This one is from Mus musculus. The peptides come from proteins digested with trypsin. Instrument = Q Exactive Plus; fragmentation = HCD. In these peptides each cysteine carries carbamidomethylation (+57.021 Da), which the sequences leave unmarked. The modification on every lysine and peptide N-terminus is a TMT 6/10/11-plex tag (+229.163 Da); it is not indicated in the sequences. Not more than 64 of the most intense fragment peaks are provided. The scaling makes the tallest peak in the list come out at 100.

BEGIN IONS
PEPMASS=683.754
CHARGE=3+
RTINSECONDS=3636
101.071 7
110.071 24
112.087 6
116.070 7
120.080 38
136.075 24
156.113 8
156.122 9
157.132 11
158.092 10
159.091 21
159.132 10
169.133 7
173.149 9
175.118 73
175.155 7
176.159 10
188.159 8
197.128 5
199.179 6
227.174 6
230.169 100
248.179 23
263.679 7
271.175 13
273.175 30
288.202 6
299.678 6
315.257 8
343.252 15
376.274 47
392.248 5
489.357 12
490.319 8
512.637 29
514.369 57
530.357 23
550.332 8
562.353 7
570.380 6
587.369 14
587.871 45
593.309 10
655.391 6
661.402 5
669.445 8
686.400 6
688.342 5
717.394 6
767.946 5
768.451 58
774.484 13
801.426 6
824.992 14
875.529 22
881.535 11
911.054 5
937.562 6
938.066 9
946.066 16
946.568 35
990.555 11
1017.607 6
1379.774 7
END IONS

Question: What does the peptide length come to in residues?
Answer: Length: 11 residues.

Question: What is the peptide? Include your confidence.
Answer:
1. KKDDFVDLLLR (90%)

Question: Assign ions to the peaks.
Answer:
112.087	imm R-NH3
120.080	imm F
158.092	y1-NH3
175.118	y1
230.169	intact tag
271.175	y2-NH3
288.202	y2
514.369	y4
530.357	b3(2+)
587.871	b4(2+)
661.402	b5(2+)
768.451	b7(2+)
824.992	b8(2+)
875.529	y7
881.535	b9(2+)
990.555	y8

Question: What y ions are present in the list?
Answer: y1, y2, y4, y7 and y8.

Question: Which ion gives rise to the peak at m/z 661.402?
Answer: That's b5(2+) at m/z 661.402, in other words the first 5 residues (KKDDF), charge 2+.

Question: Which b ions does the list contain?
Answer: b3, b4, b5, b7, b8 and b9.

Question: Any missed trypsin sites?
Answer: 2, located after K1 and K2.